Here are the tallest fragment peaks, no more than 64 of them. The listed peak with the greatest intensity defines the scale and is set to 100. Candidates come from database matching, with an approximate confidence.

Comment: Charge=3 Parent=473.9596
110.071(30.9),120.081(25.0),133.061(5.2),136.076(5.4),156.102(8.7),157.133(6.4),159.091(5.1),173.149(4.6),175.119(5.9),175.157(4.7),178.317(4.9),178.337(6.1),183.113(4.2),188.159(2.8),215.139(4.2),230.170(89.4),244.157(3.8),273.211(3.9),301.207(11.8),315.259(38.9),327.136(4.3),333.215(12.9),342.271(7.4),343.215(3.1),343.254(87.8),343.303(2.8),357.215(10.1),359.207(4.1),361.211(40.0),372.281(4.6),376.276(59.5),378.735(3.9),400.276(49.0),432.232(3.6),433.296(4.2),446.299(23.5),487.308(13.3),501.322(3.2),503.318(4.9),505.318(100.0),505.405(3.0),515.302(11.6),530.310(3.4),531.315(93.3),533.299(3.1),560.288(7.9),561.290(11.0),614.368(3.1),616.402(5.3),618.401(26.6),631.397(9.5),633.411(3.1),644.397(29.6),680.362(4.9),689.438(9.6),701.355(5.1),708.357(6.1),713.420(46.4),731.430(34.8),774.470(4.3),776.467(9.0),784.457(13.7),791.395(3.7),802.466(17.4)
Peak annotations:
376.28: y1
505.32: y2
618.40: y3
689.44: y4
776.47: y5
301.21: b1
400.28: b2
531.32: b3
644.40: b4
731.43: b5
802.47: b6
487.31: y2-H2O
244.16: y2-H2O++
713.42: b5-H2O
784.46: b6-H2O
273.21: a1
372.28: a2
503.32: a3
616.40: a4
774.47: a6
230.17: whole tag
Best match: [TMT6plex]-AVMISAIEK[TMT6plex] (99%)
Modifications: a TMT 6/10/11-plex tag on the N-terminus and a TMT 6/10/11-plex tag on K9
Elemental formula: C58[13C]8H116N12[15N]2O17S
Error: -0.2 ppm
Intensity explained: 58%
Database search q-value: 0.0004
Taxon: Homo sapiens
Order taken from the database: none

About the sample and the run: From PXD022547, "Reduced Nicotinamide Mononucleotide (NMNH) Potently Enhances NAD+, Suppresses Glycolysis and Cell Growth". Sample organism: Homo sapiens. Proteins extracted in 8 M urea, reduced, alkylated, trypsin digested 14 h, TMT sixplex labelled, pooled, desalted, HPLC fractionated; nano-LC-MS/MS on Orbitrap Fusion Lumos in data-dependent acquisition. Recorded for this sample: material: cultured cells. Digestion enzyme: trypsin. Setup: Orbitrap Fusion Lumos, HCD.